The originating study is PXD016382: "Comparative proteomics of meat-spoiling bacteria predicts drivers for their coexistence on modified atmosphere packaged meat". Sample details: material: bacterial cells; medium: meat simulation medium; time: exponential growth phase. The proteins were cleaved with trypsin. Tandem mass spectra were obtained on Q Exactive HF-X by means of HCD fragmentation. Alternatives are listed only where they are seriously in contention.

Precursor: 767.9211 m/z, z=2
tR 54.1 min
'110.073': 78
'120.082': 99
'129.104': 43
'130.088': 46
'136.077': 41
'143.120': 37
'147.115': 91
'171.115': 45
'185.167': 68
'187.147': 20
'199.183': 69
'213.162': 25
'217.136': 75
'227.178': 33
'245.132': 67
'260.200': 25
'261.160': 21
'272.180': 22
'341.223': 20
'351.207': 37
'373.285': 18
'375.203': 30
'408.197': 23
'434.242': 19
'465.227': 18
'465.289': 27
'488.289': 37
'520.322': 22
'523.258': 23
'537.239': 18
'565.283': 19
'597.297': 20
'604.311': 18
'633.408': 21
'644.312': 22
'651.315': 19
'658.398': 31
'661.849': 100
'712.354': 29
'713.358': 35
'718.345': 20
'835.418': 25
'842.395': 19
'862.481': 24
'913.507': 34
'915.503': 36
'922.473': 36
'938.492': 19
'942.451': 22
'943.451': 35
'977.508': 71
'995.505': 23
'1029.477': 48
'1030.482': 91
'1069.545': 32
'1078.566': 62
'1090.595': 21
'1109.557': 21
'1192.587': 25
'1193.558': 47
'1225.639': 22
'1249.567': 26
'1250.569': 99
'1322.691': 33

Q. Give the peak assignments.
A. 147.115 -> y_1+ +K, 261.160 -> y_2+ +N, 375.203 -> y_3+ +N, 488.289 -> y_4+ +L, 658.398 -> y_6+ +GI, 915.503 -> y_8+ +EQ, 1078.566 -> y_9+ +Y, 1225.639 -> y_10+ +F, 1322.691 -> y_11+ +P, 661.849 -> y_11++, 213.162 -> b_2+ +VL, 129.104 -> y_1-H2O+, 130.088 -> y_1-NH3+, 604.311 -> y_10-H2O++, 185.167 -> a_2+, 341.223 -> int(ILN), 408.197 -> int(PFY), 537.239 -> int(PFYE), 120.082 -> imm F, 136.077 -> imm Y

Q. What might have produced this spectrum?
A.
1. VLPFYEQGILNNK [probable]
Probable co-eluting peptide: IITHPNFNGNTLDNDIM(ox)LIK/3 at m/z 767.07, with 227.178 -> b_2+, 260.200 -> y_2+, 373.285 -> y_3+, 465.289 -> b_4+, 520.322 -> y_4+, 633.408 -> y_5+, 862.481 -> y_7+, 977.508 -> y_8+, 1090.595 -> y_9+